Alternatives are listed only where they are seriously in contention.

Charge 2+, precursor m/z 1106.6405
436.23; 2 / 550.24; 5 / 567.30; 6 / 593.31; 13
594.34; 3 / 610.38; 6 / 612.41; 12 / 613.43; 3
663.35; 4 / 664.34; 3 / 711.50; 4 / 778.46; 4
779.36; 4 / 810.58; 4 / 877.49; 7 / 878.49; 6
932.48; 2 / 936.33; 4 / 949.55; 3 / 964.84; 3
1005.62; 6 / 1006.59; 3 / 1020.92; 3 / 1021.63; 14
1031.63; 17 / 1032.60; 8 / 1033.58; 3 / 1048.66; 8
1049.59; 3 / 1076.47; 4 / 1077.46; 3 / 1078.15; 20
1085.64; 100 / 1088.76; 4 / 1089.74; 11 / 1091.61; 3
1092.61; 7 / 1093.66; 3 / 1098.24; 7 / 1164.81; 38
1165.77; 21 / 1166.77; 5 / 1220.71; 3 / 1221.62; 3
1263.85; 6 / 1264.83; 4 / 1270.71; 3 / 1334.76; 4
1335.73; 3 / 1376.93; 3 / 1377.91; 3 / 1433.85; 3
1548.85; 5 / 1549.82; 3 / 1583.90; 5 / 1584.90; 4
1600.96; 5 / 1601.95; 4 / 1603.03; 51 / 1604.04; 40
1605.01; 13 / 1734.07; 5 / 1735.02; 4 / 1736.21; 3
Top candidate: (carb)-KLGHMPELVPSAVVVPAGIVR, favoured, 70% or K(carb)LGHMPELVPSAVVVPAGIVR, outside chance, 20%
From protein: Uncharacterized protein (BAE27_10560, A0A1E7YLE7)
Protein positions: 124-144
Precursor neutral mass: 2211.266 Da
Matched peaks (top candidate):
436.23; 2 = unassigned / 550.24; 5 = unassigned / 567.30; 6 = unassigned / 593.31; 13 = b5-NH3
594.34; 3 = unassigned / 610.38; 6 = b5 / 612.41; 12 = y6 / 613.43; 3 = y6 iso1
663.35; 4 = unassigned / 664.34; 3 = unassigned / 711.50; 4 = y7 / 778.46; 4 = unassigned
779.36; 4 = unassigned / 810.58; 4 = y8 / 877.49; 7 = unassigned / 878.49; 6 = unassigned
932.48; 2 = b8-NH3 / 936.33; 4 = unassigned / 949.55; 3 = b8 / 964.84; 3 = unassigned
1005.62; 6 = unassigned / 1006.59; 3 = unassigned / 1020.92; 3 = unassigned / 1021.63; 14 = unassigned
1031.63; 17 = b9-NH3 / 1032.60; 8 = b9-NH3 iso1 / 1033.58; 3 = unassigned / 1048.66; 8 = b9
1049.59; 3 = b9 iso1 / 1076.47; 4 = unassigned / 1077.46; 3 = unassigned / 1078.15; 20 = unassigned
1085.64; 100 = unassigned / 1088.76; 4 = unassigned / 1089.74; 11 = unassigned / 1091.61; 3 = unassigned
1092.61; 7 = unassigned / 1093.66; 3 = unassigned / 1098.24; 7 = unassigned / 1164.81; 38 = y12
1165.77; 21 = y12 iso1 / 1166.77; 5 = unassigned / 1220.71; 3 = unassigned / 1221.62; 3 = unassigned
1263.85; 6 = y13 / 1264.83; 4 = y13 iso1 / 1270.71; 3 = unassigned / 1334.76; 4 = unassigned
1335.73; 3 = unassigned / 1376.93; 3 = y14 / 1377.91; 3 = unassigned / 1433.85; 3 = unassigned
1548.85; 5 = unassigned / 1549.82; 3 = unassigned / 1583.90; 5 = b15-NH3 / 1584.90; 4 = b15-NH3 iso1
1600.96; 5 = b15 / 1601.95; 4 = b15 iso1 / 1603.03; 51 = y16 / 1604.04; 40 = y16 iso1
1605.01; 13 = unassigned / 1734.07; 5 = y17 / 1735.02; 4 = y17 iso1 / 1736.21; 3 = unassigned

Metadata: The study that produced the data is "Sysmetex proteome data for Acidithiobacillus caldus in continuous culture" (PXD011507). The analysed material came from Acidithiobacillus caldus. Sample conditions: strain: DSM 8584; genome: GCF_000175575.2; setting: axenic continuous culture, 38 °C; medium: Mackintosh basal salt medium with 5 mM potassium tetrathionate, pH 2.0. The digestion used trypsin. Instrument = LTQ Orbitrap Elite; fragmentation = CID. MS2 resolution: low (0.5 m/z tolerance).